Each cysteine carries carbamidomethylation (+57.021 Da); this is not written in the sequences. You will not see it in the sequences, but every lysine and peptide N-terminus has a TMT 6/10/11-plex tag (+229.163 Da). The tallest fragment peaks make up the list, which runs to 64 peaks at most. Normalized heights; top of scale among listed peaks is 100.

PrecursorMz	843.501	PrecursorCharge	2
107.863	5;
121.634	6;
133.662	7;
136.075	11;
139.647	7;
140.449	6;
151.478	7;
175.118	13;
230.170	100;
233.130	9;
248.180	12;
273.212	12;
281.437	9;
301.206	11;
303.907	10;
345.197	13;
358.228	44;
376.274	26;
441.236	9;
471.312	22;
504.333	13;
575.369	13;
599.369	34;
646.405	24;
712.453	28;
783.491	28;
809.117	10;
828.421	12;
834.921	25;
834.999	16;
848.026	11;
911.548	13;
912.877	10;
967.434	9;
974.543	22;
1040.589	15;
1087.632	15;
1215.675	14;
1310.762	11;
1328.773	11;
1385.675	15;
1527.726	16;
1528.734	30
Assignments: whole tag = 230.170, b1 = 358.228, b3 = 599.369, b5 = 783.491, b4 = 712.453, y1 = 376.274, y4 = 646.405, b2 = 471.312, y7 = 974.543, b7 = 1040.589, y8 = 1087.632, y9 = 1215.675, y2 = 504.333, y3 = 575.369, b6 = 911.548, y10-H2O = 1310.762, y10 = 1328.773
What it could be:
1. QLQLAQEAAQK (confidence 99%)
Calculated mass: 1684.9878 Da
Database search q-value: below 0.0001
Observed mass: 1684.987 Da
Order not shown by the fragments: none

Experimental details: Species: Felis catus. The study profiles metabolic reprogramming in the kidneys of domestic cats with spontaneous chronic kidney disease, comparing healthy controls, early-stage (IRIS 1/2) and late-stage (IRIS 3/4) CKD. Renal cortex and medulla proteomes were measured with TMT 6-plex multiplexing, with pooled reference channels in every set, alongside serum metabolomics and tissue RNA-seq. Sample conditions: material: kidney cortex. Enzyme used for proteolysis: trypsin. Instrument of acquisition: Orbitrap Fusion Lumos.